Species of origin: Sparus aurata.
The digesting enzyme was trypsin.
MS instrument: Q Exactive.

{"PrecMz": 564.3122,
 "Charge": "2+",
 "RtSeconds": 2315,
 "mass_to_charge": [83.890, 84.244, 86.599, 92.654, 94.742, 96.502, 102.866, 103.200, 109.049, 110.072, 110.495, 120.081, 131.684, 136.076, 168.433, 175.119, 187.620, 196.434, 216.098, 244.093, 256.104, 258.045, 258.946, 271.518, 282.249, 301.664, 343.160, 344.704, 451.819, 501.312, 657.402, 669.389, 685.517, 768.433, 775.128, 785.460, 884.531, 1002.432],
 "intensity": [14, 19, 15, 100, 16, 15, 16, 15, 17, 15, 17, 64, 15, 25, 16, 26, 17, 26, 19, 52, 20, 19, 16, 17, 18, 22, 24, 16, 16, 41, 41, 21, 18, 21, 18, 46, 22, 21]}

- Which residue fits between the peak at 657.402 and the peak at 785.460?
  The step is 128.058; glutamine (Q) has residue mass 128.059 and matches it.

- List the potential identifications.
  NEVQGVVLNR [0.99]

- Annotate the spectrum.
  175.119,y1+
216.098,a2+
244.093,b2+
343.160,b3+
501.312,y4+
657.402,y6+
768.433,y7-NH3+
785.460,y7+
884.531,y8+

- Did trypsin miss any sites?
  Zero.

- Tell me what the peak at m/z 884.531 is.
  The ion y8+ accounts for m/z 884.531: the last 8 residues (VQGVVLNR), charge 1+.

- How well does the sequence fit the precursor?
  The theoretical value, m/z 564.3120, yields a relative error of +0.3 ppm.